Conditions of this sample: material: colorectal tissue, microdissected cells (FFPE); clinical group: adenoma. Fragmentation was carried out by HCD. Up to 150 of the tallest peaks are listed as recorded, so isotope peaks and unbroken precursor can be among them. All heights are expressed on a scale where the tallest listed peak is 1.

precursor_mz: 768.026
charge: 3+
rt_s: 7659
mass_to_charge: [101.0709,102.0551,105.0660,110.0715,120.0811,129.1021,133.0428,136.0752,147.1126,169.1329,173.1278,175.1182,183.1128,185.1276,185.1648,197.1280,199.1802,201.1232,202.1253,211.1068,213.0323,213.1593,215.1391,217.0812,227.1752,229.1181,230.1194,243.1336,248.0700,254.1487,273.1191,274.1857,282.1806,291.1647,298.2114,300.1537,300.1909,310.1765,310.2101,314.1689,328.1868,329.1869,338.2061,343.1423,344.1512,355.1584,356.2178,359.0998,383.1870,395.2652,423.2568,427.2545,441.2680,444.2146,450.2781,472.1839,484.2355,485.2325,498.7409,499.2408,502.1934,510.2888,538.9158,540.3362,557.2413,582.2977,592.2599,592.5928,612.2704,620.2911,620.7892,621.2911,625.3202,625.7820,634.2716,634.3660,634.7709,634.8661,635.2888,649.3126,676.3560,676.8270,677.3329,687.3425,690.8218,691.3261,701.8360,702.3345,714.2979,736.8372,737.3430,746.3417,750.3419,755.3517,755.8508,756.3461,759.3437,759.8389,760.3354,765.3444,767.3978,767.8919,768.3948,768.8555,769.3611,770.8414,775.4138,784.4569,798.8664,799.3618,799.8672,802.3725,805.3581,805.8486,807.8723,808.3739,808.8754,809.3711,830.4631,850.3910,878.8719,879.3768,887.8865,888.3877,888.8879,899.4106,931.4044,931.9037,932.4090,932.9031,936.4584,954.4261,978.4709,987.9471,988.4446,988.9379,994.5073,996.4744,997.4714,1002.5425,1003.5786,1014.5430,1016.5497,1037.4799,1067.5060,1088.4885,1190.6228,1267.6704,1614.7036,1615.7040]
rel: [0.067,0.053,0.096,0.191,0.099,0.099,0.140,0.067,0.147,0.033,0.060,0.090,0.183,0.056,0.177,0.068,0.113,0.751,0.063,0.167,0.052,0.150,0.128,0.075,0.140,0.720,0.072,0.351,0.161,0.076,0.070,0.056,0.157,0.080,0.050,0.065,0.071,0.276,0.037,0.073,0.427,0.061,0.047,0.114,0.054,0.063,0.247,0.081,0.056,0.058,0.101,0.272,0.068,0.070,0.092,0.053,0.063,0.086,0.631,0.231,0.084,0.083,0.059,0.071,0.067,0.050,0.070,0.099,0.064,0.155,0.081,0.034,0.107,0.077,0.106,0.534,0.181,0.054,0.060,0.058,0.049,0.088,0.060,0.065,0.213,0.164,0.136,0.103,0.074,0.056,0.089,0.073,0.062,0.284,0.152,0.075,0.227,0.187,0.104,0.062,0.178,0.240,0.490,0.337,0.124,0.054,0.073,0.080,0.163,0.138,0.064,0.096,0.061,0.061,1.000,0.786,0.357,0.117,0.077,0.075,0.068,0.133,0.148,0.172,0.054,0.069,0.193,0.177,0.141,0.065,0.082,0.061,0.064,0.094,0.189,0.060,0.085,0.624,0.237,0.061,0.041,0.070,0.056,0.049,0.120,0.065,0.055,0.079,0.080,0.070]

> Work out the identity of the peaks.
485.23 y4+, 850.39 y7+, 1088.49 y9+, 701.84 y13++, 759.34 y14++, 807.87 y15++, 887.89 y16++, 931.40 y17++, 987.95 y18++, 1037.48 y19++, 229.12 b2+, 328.19 b3+, 441.27 b4+, 217.08 y2-H2O+, 750.34 y14-H2O++, 798.87 y15-H2O++, 878.87 y16-H2O++, 879.38 y16-NH3++, 211.11 b2-H2O+, 310.18 b3-H2O+, 423.26 b4-H2O+, 510.29 b5-H2O+, 102.06 a1+, 201.12 a2+, 300.19 a3+, 110.07 imm H, 133.04 imm C(cam), 136.08 imm Y, 202.13 a2+ 13C, 230.12 b2+ 13C, 329.19 b3+ 13C, 702.33 y13++ 13C, 759.84 y14++ 13C, 760.34 y14++ 13C2, 799.36 y15-H2O++ 13C, 799.87 y15-H2O++ 13C2, 808.37 y15++ 13C, 808.88 y15++ 13C2, 809.37 y15++ 13C3, 888.39 y16++ 13C, 888.89 y16++ 13C2, 931.90 y17++ 13C, 932.41 y17++ 13C2, 932.90 y17++ 13C3, 988.44 y18++ 13C, 988.94 y18++ 13C2

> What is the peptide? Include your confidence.
* EVVLSC[+57.0215]PN[+0.9840]GGSLTHTYTHIES: 99%

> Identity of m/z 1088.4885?
The annotation at m/z 1088.4885 is y9+, which stands for the last 9 residues (THTYTHIES), charge 1+.

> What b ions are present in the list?
b2, b3 and b4.

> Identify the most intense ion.
m/z 807.8723 = y15++; the last 15 residues (PNGGSLTHTYTHIES), charge 2+.